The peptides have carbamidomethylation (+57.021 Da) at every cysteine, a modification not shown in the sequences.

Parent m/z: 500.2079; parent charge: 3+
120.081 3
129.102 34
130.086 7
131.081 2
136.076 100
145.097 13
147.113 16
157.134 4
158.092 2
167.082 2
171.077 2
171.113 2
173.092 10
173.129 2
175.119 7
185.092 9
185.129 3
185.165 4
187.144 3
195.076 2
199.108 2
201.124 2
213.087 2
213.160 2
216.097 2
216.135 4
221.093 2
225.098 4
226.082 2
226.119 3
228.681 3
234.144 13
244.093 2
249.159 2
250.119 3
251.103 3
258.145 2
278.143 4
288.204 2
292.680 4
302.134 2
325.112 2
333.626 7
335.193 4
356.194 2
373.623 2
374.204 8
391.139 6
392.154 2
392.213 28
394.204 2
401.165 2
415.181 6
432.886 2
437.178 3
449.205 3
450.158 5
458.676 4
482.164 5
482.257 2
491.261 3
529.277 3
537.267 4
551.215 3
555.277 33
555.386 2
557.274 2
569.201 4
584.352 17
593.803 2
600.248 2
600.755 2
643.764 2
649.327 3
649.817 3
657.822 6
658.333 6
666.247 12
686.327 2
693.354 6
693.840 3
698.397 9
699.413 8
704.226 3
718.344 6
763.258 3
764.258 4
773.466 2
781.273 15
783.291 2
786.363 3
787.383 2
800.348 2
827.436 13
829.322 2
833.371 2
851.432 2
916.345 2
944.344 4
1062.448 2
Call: DPSHNN(+0.98)DYYGTSK, 80%; alternatively DPSHN(+0.98)NDYYGTSK, 20%
Localization is not certain.
Peak labels (first sequence): 129.102 (y1-18); 130.086 (y1-17); 136.076 (immonium Y); 147.113 (y1); 185.092 (a2); 195.076 (b2-18); 213.087 (b2); 216.135 (y2-18); 221.093 (internal YG); 225.098 (internal SH); 234.144 (y2); 278.143 (y5^2+); 325.112 (b6-17^2+); 333.626 (b6^2+); 335.193 (y3); 374.204 (y4-18); 391.139 (b7^2+); 392.213 (y4); 437.178 (b4); 482.164 (internal HNN(+0.98)D); 537.267 (y5-18); 551.215 (b5); 555.277 (y5); 600.248 (y10^2+); 600.755 (y10^2+ isotope); 643.764 (y11^2+); 666.247 (b6); 718.344 (y6); 763.258 (b7-18); 764.258 (b7-17); 781.273 (b7); 833.371 (y7); 916.345 (a8); 944.344 (b8); 1062.448 (y9)

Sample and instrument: The digesting enzyme was trypsin. Peptides were fragmented with HCD and the spectra were recorded on Q Exactive HF.